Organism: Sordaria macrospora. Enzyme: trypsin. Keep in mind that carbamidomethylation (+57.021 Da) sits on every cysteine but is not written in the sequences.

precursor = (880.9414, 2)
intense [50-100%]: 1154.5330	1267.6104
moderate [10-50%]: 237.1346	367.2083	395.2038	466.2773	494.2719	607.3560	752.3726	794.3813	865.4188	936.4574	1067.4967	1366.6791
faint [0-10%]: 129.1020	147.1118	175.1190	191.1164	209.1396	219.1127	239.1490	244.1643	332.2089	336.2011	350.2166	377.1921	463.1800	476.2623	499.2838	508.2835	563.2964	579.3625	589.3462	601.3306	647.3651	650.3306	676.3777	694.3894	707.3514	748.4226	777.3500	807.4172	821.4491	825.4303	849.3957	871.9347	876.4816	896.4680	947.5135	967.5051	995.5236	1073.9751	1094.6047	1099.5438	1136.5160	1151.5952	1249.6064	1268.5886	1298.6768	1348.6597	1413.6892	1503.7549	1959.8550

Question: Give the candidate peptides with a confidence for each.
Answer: TGVHVLSMAASGSSGMLR, 99%

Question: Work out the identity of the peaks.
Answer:
- y1, 175.1190
- int(VH-28), 209.1396
- int(VH), 237.1346
- int(VHV), 336.2011
- int(HVL), 350.2166
- a4, 367.2083
- b4-18, 377.1921
- b4, 395.2038
- a5, 466.2773
- y4, 476.2623
- b5, 494.2719
- y5, 563.2964
- a6, 579.3625
- b6-18, 589.3462
- b6, 607.3560
- y6, 650.3306
- b7-18, 676.3777
- b7, 694.3894
- y7, 707.3514
- y15(2+), 752.3726
- y8-17, 777.3500
- y8, 794.3813
- b8-18, 807.4172
- b8, 825.4303
- y9, 865.4188
- precursor-18(2+), 871.9347
- b9, 896.4680
- y10, 936.4574
- b10, 967.5051
- y11, 1067.4967
- y12-18, 1136.5160
- y12, 1154.5330
- y13-18, 1249.6064
- y13, 1267.6104
- y14-18, 1348.6597
- y14, 1366.6791
- y15, 1503.7549

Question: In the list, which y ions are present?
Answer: y1, y4, y5, y6, y7, y8, y9, y10, y11, y12, y13, y14 and y15.

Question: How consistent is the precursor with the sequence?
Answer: The deviation from the calculated m/z of 880.9427 is -1.5 ppm.

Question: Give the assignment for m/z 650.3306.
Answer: Peak at m/z 650.3306, assigned y6: the last 6 residues (SSGMLR), charge 1+.